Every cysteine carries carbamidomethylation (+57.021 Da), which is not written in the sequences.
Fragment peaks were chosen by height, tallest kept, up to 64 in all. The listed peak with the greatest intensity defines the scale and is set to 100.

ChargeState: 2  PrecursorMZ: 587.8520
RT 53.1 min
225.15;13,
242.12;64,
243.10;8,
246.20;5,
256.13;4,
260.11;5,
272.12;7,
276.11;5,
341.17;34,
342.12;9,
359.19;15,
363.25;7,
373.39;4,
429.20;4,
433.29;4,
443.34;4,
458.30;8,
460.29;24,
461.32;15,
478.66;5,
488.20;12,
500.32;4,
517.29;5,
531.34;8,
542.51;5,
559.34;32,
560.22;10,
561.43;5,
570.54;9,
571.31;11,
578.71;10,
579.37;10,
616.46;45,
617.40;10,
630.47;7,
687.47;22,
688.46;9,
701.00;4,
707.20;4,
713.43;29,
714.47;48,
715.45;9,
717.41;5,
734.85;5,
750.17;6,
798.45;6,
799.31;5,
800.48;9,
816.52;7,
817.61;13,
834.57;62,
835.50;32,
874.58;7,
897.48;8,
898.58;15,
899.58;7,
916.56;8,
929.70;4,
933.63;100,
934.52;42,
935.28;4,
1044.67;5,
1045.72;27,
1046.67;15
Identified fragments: 225.15: b2-NH3, 242.12: b2, 246.20: y2, 341.17: b3, 359.19: y3, 458.30: y4, 460.29: a4, 488.20: b4, 531.34: y10++ or a5, 559.34: y5, 560.22: y5 isotope, 578.71: parent-H2O++, 616.46: y6, 617.40: y6 isotope, 687.47: y7, 688.46: y7 isotope, 717.41: b7, 798.45: b8-H2O, 834.57: y8, 835.50: y8 isotope, 916.56: y9-NH3, 929.70: b9, 933.63: y9, 934.52: y9 isotope, 1044.67: y10-NH3
Suggested sequence: IQVFAGTVIAR
Assignment confidence: 0.99
Other contenders: none close
Mods: none
Calculated mass: 1173.6870 Da
Intensity explained: 62%
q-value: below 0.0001
Source protein: Large ribosomal subunit protein bL19 (rplS, U1EUT1)
Residues: 40-50
Observed mass: 1173.689 Da
Residues whose order the peaks leave open: I1-Q2, A10-R11

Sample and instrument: Material from Cutibacterium granulosum DSM 20700 was analysed. The digest was prepared with trypsin. Mass spectrometer: Orbitrap Fusion Lumos. Fragmentation method: CID. Fragments were measured at unit resolution, so match them within 0.5 m/z.